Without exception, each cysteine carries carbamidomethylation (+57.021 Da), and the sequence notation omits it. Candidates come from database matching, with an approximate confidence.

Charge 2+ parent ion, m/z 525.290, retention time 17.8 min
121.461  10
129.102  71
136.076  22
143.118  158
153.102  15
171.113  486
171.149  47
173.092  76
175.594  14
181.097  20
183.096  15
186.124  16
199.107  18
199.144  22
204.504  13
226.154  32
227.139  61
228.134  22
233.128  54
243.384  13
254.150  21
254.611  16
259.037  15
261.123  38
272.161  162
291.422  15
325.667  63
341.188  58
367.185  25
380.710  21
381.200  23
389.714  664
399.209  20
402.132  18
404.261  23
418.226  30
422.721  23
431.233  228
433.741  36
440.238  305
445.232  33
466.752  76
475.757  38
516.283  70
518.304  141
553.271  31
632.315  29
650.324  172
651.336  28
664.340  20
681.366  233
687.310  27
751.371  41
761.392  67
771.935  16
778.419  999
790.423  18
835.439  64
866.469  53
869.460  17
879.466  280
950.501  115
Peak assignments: 778.419 (y6); 389.714 (y6^2); 171.113 (b2); 440.238 (y7^2); 879.466 (y7); 681.366 (y5); 431.233 (y7-18^2); 272.161 (b3); 143.118 (a2); 518.304 (y4); 950.501 (y8); 173.092 (internal AT); 466.752 (y8-18^2); 129.102 (y1-18); 516.283 (precursor-18^2); 761.392 (y6-17); 341.188 (y5^2); 233.128 (internal PY-28); 475.757 (y8^2); 261.123 (internal PY); 632.315 (internal PYNTR); 404.261 (y3); 381.200 (y6-17^2); 136.076 (immonium Y); 380.710 (y6-18^2); 254.150 (b3-18); 664.340 (y5-17); 181.097 (internal TP-18); 199.107 (internal TP); 153.102 (b2-18)
Likeliest peptide: VATPYNTRK, 99%
Mods: none
Molecular formula: C46H76N14O14
Intensity explained: 81%
Bond coverage: 6 of 8
Protein: Carbohydrate binding module family 6 protein (Fjoh_3324, A5FEN6)
Species: Flavobacterium johnsoniae
Stretches of unproven order: T7-K9

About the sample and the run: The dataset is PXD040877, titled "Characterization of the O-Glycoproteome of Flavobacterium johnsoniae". The analysed material came from Flavobacterium johnsoniae UW101. Cells fractionated into membrane, soluble and culture fluid; SDS-PAGE, 12 gel bands excised, in-gel trypsin digestion; label-free LC-MS/MS on Orbitrap Fusion Lumos. Experimental condition: strain: UW101; extract: SDS-PAGE gel bands, trypsin digest. The protease used was trypsin. The measurements were made on Orbitrap Fusion Lumos.